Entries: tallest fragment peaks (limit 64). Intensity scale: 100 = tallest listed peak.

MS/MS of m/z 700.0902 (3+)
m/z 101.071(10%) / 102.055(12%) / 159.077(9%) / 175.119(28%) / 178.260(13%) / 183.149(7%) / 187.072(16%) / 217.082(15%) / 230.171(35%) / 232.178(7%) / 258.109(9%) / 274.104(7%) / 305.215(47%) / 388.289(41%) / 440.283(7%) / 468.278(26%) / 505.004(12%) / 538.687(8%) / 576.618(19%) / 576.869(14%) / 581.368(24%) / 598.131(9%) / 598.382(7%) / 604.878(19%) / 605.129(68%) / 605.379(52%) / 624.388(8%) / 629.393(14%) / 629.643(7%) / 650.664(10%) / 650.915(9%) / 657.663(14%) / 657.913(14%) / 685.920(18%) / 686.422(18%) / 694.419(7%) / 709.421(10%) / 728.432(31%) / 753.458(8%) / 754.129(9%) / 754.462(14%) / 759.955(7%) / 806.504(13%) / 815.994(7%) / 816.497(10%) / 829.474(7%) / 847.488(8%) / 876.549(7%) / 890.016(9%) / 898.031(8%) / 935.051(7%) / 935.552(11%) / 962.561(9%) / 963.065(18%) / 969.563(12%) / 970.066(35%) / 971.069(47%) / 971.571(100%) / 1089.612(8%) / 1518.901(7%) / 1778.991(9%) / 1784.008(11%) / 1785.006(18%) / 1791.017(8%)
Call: [TMTpro]-YIQQTK[TMTpro]PLTLER
Confidence: strong, 90%
PTMs: a TMTpro tag on the N-terminus and a TMTpro tag on K6 | Share of listed intensity explained: 24% | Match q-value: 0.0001 | Source protein: Cleavage and polyadenylation specificity factor subunit 5 (Nudt21, Q9CQF3) | Residues: 24-35 | Neutral mass: 2097.249 Da | Residues whose order the peaks leave open: Q4-K6, P7-E11
Peak identities: 101.071 [imm Q], 102.055 [imm E], 175.119 [y1+], 305.215 [tag ion], 440.283 [a1+], 468.278 [b1+], 581.368 [b2+], 685.920 [b6++], 686.422 [y9-H2O++], 694.419 [parent-NH3+++], 709.421 [b3+], 728.432 [y6+], 815.994 [y11++], 816.497 [y11++ 13C]

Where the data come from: Organism of origin: Mus musculus. Recorded for this sample: material: heart. Digest: trypsin. Measured on Orbitrap Fusion Lumos (HCD).